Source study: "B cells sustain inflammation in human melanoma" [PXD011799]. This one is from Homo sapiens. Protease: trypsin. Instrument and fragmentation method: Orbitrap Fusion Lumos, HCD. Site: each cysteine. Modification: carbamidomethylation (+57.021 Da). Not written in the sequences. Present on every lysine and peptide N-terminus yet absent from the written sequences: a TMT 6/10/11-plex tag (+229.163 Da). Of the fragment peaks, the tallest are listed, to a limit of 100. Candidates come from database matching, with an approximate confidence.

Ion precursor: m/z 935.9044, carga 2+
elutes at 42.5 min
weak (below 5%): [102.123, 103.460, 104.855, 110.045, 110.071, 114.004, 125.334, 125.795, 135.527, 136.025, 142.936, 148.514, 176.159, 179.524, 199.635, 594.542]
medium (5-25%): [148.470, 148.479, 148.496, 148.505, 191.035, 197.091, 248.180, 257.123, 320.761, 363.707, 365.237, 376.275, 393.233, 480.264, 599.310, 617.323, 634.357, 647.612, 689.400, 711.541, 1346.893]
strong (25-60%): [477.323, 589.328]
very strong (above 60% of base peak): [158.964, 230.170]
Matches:
1. YSHS[Phospho]GSSS[Phospho]PDTK (30%)
2. YSHSGS[Phospho]SS[Phospho]PDTK (20%)
3. YSHSGSS[Phospho]S[Phospho]PDTK (20%)
4. YSHS[Phospho]GSS[Phospho]SPDTK (10%)
Taxon: Homo sapiens
Precursor neutral mass: 1869.794 Da
Assigned peaks for the leading candidate: {"110.071": "imm H", "230.170": "intact tag", "365.237": "a1", "376.275": "y1", "393.233": "b1", "477.323": "y2", "480.264": "b2", "589.328": "a3", "599.310": "b3-H2O", "617.323": "b3", "689.400": "y4"}